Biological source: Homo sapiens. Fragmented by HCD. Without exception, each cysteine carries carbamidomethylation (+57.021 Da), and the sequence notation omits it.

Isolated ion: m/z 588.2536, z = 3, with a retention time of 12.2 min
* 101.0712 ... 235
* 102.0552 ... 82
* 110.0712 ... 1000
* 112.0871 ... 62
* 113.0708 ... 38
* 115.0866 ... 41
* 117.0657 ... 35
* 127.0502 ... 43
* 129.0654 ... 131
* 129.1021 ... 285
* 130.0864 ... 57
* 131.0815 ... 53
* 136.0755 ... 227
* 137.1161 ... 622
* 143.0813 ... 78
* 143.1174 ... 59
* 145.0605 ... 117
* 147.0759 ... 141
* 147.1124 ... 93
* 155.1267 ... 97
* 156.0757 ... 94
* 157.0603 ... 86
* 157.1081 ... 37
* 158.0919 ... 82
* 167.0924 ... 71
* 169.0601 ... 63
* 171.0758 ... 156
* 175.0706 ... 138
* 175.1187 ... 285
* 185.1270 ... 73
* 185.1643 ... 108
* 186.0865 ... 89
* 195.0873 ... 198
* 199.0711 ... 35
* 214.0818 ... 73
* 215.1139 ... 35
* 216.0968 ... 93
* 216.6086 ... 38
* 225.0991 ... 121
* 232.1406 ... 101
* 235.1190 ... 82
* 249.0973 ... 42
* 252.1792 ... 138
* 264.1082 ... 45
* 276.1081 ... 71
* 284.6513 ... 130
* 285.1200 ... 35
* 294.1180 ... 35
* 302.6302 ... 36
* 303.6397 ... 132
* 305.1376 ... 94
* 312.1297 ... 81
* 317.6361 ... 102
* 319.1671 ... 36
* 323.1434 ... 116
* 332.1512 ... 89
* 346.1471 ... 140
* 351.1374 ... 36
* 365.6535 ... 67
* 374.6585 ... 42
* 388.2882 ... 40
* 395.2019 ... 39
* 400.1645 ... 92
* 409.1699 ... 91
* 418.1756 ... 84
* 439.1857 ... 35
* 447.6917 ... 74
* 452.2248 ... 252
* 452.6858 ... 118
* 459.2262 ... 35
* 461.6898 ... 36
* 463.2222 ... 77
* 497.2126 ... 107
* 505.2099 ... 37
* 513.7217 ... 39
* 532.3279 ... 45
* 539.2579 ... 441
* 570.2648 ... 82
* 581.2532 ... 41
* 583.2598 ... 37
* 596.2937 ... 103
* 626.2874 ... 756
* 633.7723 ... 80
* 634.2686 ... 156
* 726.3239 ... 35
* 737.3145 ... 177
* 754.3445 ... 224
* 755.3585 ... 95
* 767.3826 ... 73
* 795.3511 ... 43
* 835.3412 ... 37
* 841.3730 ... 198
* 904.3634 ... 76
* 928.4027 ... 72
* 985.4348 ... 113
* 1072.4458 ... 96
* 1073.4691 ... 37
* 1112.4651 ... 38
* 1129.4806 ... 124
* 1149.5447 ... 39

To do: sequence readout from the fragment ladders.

For precursor m/z 588.2536 and charge 3+: neutral mass 1761.739 Da.

y series, C-terminal residue first, counted from water plus a proton (19.018):
y1 175.1187: +156.1009 = R
y2 232.1406: +57.0219 = G
y3 395.2019: +163.0613 = Y
y4 452.2248: +57.0229 = G
y5 539.2579: +87.0331 = S
y6 626.2874: +87.0295 = S
y7 754.3445: +128.0571 = Q
y8 841.3730: +87.0285 = S
y9 928.4027: +87.0297 = S
y10 985.4348: +57.0321 = G
y12 1129.4806: +144.0458 = a gap that could be G + S
From the last y ion to the intact peptide (MH+): 633.27 = a stretch of undetermined residues

The b ions, taken from the N-terminus, build up from a proton (1.007):
b2 175.0706: +174.0633 = maybe S + S
b3 312.1297: +137.0591 = H
b5 497.2126: +185.0829 = a gap that could be A + N, or G + Q
b6 634.2686: +137.0560 = H
b ion 835.3412: +201.0726 = a gap that could be N + S

Putting the steps together: <174.0633>H<185.0829>H<144.0458>GSSQSSGYGR. This is not a full sequence.

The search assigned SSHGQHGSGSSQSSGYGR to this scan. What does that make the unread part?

SS weighs 174.064, for the gap of 174.0633.
GQ weighs 185.080, for the gap of 185.0829.
GS weighs 144.053, for the gap of 144.0458.
Calculated mass 1761.742 Da; observed 1761.739 Da.

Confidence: firm, 99%
Fragment assignments: 101.0712 imm Q; 110.0712 imm H; 112.0871 imm R-NH3; 117.0657 int(GS-CO); 127.0502 int(GS-H2O); 136.0755 imm Y; 145.0605 int(GS); 147.0759 a2; 157.0603 b2-H2O; 157.1081 y1-H2O; 158.0919 y1-NH3; 167.0924 int(HG-CO); 175.0706 b2; 175.1187 y1; 186.0865 int(GQ); 195.0873 int(HG); 215.1139 y2-NH3; 216.0968 int(SQ); 225.0991 int(SH); 232.1406 y2; 294.1180 b3-H2O; 305.1376 y6-NH3 2+; 312.1297 b3; 317.6361 b6 2+; 323.1434 int(HGQ); 346.1471 b7 2+; 351.1374 b4-H2O; 395.2019 y3; 409.1699 b9-H2O 2+; 418.1756 b9 2+; 452.2248 y4; 452.6858 b10-H2O 2+; 461.6898 b10 2+; 497.2126 b5; 505.2099 b11 2+; 539.2579 y5; 626.2874 y6; 633.7723 y13 2+; 634.2686 b6; 726.3239 y15 2+; 737.3145 y7-NH3; 754.3445 y7; 835.3412 b9; 841.3730 y8; 904.3634 b10-H2O; 928.4027 y9; 985.4348 y10; 1072.4458 y11; 1112.4651 y12-NH3; 1129.4806 y12